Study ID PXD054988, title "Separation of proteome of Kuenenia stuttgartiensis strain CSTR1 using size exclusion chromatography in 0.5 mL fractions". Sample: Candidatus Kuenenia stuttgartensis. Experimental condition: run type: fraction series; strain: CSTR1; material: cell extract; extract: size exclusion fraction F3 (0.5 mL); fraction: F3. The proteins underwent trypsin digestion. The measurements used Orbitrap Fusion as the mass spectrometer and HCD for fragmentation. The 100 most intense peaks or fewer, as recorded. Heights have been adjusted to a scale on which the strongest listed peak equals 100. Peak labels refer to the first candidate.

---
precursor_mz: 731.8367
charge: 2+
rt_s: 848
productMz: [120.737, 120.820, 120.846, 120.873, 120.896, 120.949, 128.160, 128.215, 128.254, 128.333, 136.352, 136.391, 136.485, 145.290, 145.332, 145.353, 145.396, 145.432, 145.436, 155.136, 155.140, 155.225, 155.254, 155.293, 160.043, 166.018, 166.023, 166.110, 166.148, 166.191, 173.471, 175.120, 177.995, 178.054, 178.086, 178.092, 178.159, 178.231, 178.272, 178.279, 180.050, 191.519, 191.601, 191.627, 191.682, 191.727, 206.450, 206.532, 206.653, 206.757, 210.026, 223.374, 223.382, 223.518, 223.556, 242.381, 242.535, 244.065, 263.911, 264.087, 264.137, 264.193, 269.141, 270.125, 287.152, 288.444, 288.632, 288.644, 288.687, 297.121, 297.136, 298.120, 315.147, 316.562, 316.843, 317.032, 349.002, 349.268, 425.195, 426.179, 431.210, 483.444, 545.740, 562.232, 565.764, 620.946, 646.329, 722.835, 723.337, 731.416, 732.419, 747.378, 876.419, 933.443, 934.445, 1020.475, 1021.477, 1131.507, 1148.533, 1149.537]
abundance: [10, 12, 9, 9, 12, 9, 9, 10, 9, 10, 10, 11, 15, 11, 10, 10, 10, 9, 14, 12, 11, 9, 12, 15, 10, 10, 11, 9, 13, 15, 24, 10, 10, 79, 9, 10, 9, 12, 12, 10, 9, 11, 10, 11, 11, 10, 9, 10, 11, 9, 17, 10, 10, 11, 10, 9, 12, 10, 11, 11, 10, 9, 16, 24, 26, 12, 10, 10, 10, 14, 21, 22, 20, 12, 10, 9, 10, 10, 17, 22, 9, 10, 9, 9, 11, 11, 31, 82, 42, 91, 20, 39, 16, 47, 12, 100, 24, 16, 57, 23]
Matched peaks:
mz,ion
1020.48,y10
722.84,prec-18^2
1148.53,y11
933.44,y9
723.34,prec-18^2 isotope
747.38,y7
646.33,y6
287.15,a2
1021.48,y10 isotope
1149.54,y11 isotope
298.12,b2-17
426.18,b3-17
297.14,b2-18
315.15,b2
425.20,b3-18
1131.51,y11-17
876.42,y8
934.45,y9 isotope
565.76,y11-18^2
175.12,y1
Likeliest peptide: QWQSGETGNTAQR
Confidence in the match: very strong, 99%
Precursor mass error: -0.6 ppm
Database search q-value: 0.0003
Protein match: Large ribosomal subunit protein uL29 (rpmC, Q1Q149)
Location: 31-43
Protein's organism: Kuenenia stuttgartiensis
Measured neutral mass: 1461.659 Da